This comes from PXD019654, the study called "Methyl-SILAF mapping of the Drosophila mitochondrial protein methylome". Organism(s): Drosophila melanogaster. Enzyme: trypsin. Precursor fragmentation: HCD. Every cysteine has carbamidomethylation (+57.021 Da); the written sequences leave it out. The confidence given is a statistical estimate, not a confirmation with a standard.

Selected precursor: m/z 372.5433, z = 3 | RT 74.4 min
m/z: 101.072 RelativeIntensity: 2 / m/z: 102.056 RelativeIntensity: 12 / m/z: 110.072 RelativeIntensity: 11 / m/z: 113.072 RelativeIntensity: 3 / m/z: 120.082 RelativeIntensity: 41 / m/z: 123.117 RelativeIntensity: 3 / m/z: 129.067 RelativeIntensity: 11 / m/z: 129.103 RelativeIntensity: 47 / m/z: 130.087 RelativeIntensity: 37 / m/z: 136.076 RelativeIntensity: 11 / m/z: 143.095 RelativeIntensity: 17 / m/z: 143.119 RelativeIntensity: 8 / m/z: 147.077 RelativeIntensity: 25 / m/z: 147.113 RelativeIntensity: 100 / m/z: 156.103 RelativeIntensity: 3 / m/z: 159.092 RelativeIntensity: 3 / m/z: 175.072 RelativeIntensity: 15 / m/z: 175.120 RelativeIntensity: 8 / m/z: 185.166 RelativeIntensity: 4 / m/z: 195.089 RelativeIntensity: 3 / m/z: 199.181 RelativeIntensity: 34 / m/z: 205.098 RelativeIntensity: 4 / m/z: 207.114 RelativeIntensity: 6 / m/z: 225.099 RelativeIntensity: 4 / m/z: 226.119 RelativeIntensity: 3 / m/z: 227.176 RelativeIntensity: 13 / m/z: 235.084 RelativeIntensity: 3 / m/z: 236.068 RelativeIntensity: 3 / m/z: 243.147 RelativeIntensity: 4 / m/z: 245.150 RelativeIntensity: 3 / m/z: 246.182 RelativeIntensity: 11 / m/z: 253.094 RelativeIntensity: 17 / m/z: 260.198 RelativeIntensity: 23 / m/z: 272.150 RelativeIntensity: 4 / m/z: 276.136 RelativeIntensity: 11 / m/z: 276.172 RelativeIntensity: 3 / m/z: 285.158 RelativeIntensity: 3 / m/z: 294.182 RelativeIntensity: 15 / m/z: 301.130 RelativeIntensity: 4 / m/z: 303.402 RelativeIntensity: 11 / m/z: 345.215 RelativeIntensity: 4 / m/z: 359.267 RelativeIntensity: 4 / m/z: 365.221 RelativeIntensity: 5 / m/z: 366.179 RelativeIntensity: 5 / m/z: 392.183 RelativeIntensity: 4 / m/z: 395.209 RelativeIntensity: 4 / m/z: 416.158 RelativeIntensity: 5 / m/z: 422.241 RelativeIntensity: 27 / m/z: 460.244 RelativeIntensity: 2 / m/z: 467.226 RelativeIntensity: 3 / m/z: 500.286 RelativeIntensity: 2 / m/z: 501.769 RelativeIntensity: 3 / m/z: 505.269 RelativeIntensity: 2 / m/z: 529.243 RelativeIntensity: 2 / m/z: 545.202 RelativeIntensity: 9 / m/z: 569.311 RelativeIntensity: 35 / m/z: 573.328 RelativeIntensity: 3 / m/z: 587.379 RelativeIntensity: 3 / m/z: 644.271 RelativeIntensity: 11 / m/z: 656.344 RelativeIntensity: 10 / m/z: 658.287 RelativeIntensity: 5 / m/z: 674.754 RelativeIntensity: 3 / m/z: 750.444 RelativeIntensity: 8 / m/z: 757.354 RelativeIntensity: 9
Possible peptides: {"IDHYEVLVK": "very high"}
Formula: C52H82N12O15
Monoisotopic mass: 1114.6023 Da
Explained intensity: 41%
Bonds covered: 7 of 8
Protein match: RE03883p (Dmel\CG13321, Q7JZZ3)
Position in protein: 277-285
Taxon: Drosophila melanogaster
Precursor neutral mass: 1114.608 Da
Residues whose order the peaks leave open: D2-H3
Fragment assignments: E immonium at 102.06; H immonium at 110.07; y1-H2O+ at 129.10; y1-NH3+ at 130.09; Y immonium at 136.08; y1+ at 147.11; y2+ at 246.18; y3+ at 359.27; b3+ at 366.18; YEV internal at 392.18; DHY internal at 416.16; y8++ at 501.77; YEVL internal at 505.27; b4+ at 529.24; DHYE internal at 545.20; y5+ at 587.38; b5+ at 658.29; y6+ at 750.44; b6+ at 757.35
Another precursor seems to contribute: SSFGAFK [z=2] - b2+ at 175.07; y2+ at 294.18; y3+ at 365.22; y4+ at 422.24; y5+ at 569.31; y6+ at 656.34